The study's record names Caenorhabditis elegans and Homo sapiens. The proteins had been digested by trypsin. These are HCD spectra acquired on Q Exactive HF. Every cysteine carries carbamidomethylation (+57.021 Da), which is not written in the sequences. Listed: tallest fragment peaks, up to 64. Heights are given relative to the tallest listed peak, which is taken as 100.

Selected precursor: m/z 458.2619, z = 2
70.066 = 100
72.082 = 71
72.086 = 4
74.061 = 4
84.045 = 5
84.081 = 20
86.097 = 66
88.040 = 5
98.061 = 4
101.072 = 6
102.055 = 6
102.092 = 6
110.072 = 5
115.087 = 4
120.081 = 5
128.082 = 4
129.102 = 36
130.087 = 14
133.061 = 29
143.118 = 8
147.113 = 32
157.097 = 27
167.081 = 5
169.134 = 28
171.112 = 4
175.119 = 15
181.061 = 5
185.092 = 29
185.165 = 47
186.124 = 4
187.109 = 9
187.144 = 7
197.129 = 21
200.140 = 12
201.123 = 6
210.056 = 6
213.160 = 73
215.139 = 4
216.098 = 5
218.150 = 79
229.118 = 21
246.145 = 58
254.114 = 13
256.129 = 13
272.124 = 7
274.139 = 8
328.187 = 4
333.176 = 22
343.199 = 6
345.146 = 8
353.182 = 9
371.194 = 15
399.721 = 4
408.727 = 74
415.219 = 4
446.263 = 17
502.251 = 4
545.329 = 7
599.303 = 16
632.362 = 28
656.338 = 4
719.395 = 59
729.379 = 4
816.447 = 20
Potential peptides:
#1 VPSSVIDAK [0.99]
Modifications: none; Calculated mass: 914.5073 Da; Precursor error: +2.1 ppm; Bond coverage: 8 of 8; Protein: Ribonuclease kappa (CELE_F49C12.12, Q20589); Measured neutral mass: 914.509 Da; Order not shown by the fragments: none
Annotated peaks:
- imm. P, 70.066
- imm. V, 72.082
- imm. K-NH3, 84.081
- imm. L/I, 86.097
- imm. D, 88.040
- y1-H2O, 129.102
- y1-NH3, 130.087
- y1, 147.113
- internal PS-CO, 157.097
- internal PS-H2O, 167.081
- a2, 169.134
- internal PS, 185.092
- internal VI-CO, 185.165
- internal SV, 187.109
- b2, 197.129
- y2-H2O, 200.140
- y2-NH3, 201.123
- internal VI, 213.160
- y2, 218.150
- internal ID, 229.118
- internal PSS-H2O, 254.114
- internal SSV-H2O, 256.129
- internal PSS, 272.124
- internal SSV, 274.139
- internal VID, 328.187
- y3, 333.176
- a4, 343.199
- b4-H2O, 353.182
- b4, 371.194
- y8-H2O^2+, 399.721
- y8^2+, 408.727
- internal SVID, 415.219
- y4, 446.263
- y5, 545.329
- internal PSSVID, 599.303
- y6, 632.362
- y7, 719.395
- y8, 816.447